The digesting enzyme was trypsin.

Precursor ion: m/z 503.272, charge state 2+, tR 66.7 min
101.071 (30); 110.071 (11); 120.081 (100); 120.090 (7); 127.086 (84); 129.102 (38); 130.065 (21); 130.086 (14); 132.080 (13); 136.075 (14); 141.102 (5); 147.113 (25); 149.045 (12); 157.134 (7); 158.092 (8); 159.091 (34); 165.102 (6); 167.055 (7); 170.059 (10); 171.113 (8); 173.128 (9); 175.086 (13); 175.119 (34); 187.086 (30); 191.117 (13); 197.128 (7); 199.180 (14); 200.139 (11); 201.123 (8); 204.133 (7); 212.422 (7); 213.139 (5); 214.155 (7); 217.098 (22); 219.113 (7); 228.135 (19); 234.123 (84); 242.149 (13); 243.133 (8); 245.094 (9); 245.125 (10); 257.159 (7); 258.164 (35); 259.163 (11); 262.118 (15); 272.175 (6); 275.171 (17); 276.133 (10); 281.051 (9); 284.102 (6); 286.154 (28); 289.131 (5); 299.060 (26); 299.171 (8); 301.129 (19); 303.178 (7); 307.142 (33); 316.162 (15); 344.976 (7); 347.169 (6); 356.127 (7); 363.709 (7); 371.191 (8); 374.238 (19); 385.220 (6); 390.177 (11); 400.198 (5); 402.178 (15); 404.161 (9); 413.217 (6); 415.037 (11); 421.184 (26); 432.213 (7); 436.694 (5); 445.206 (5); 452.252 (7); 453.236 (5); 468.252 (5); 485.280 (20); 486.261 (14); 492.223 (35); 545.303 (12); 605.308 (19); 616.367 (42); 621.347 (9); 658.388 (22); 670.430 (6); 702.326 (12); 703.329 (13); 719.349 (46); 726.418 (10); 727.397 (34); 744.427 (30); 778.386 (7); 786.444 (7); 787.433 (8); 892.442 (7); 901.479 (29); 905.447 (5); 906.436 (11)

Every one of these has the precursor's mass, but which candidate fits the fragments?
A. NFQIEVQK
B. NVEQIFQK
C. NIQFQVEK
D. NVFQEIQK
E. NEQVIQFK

NFQIEVQK, option A.

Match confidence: near certain, 98%
Identified fragments: 120.081 Imm-F, 234.123 a2, 616.367 y5, 129.102 y1-H2O, 727.397 y6-NH3, 101.071 Imm-Q, 744.427 y6, 147.113 y1, 374.238 y3, 275.171 y2, 262.118 b2, 130.086 y1-NH3, 390.177 b3, 726.418 y6-H2O, 245.094 b2-NH3, 371.191 internal QIE, 257.159 y2-H2O, 363.709 y6-H2O 2+